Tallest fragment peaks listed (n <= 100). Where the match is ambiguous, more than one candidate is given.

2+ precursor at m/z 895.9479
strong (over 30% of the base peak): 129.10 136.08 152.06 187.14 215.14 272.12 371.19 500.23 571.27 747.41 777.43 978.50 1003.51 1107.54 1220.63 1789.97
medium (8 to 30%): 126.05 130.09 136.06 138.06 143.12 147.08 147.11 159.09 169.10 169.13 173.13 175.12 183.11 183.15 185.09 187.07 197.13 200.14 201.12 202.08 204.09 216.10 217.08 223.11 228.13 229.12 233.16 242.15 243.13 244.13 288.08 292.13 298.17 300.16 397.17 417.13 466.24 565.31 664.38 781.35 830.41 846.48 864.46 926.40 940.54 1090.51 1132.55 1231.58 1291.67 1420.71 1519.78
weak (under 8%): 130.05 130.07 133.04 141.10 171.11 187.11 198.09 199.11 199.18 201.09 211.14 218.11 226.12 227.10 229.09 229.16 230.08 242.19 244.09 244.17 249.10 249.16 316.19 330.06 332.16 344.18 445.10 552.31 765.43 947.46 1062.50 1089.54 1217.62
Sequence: [Carbamidomethyl]-VDVEALENSPGATYIR
Posterior probability: 0.70
Ions assigned:
a1	129.10
Y immonium	136.08
y1	175.12
internal-PGA	226.12
a2	244.13
b2	272.12
internal-VEA	300.16
b3	371.19
b4	500.23
y4	552.31
b5	571.27
y7	777.43
y8	864.46
y9	978.50
y10-H2O	1089.54
y10-NH3	1090.51
y10	1107.54
y11	1220.63
y12	1291.67
y13	1420.71
y14	1519.78

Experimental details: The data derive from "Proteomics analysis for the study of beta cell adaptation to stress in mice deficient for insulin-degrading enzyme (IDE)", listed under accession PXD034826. Species: Mus musculus. The study asks how deficiency of insulin-degrading enzyme (IDE) affects protein homeostasis and the unfolded protein response in pancreatic beta cells. Islets from three IDE knockout and three wild-type non-obese diabetic (NOD) mice were compared by label-free proteomics, each sample injected three times. Digested with trypsin. The peptides were measured on timsTOF. Fragments with a clear isotope pattern were recalculated as singly charged ions.